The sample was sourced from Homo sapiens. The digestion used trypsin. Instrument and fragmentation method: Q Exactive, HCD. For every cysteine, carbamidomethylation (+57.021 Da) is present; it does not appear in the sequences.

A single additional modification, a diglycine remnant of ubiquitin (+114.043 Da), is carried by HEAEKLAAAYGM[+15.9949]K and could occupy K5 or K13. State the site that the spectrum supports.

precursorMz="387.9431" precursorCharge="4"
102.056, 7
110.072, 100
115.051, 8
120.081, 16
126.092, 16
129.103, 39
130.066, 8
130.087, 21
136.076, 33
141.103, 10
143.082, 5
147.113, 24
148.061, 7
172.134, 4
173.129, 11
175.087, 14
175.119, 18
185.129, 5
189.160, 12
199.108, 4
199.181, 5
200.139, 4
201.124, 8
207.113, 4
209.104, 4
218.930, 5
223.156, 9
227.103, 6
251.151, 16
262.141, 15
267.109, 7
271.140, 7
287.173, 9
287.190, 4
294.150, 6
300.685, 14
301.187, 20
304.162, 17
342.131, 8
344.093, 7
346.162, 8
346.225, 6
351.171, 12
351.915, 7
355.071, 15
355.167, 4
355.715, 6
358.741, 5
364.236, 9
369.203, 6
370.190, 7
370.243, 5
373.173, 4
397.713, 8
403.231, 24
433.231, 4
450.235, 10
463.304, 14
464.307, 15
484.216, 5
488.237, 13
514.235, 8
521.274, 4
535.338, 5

The modification must be on K5, not on K13, to fit y(1) at 147.113, y(3) at 351.171 and y(4) at 514.235. It sits on K5: HEAEK[+114.0429]LAAAYGM[+15.9949]K.

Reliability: very strong, 99%
Assigned peaks:
147.113,y(1)
294.150,y(2)
351.171,y(3)
514.235,y(4)
267.109,b(2)
355.167,b(5)^2
129.103,y(1)-H2O
130.087,y(1)-NH3
287.173,y(3)-CH4SO
450.235,y(4)-CH4SO
521.274,y(5)-CH4SO
346.162,b(5)-H2O^2
102.056,Imm-E
110.072,Imm-H
136.076,Imm-Y